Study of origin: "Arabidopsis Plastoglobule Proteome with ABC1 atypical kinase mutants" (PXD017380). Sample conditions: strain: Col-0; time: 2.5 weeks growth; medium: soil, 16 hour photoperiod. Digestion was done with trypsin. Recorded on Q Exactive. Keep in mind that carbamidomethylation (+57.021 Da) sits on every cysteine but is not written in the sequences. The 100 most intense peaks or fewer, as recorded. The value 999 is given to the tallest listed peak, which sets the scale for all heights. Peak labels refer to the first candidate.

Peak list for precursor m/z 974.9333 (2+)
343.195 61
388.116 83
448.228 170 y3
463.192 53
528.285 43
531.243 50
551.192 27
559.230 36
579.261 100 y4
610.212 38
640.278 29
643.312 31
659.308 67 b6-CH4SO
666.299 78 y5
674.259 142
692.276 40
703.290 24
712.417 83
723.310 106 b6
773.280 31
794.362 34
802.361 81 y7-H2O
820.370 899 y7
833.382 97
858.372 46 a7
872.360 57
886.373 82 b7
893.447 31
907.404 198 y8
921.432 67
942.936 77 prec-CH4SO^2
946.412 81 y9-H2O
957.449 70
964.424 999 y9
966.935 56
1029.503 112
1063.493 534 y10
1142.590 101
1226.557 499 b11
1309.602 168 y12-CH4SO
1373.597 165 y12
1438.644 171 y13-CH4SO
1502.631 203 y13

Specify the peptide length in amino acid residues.
17 residues in total.

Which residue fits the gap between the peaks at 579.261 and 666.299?
That is a gap of 87.038, so it matches serine (S) (residue mass 87.032).

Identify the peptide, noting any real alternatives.
IGFEEM[+15.9949]YVGSPGSMWDK
How sure: 0.99

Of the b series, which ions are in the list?
b6, b7 and b11.

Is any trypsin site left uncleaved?
None.

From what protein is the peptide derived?
Photosynthetic NDH subunit of subcomplex B 2, chloroplastic (PNSB2, Q94AQ8), residues 294 to 310; the same sequence is also encoded elsewhere (other genes: 2).

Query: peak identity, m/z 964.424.
Ion y9 is the peak at m/z 964.424: the last 9 residues (GSPGSMWDK), charge 1+.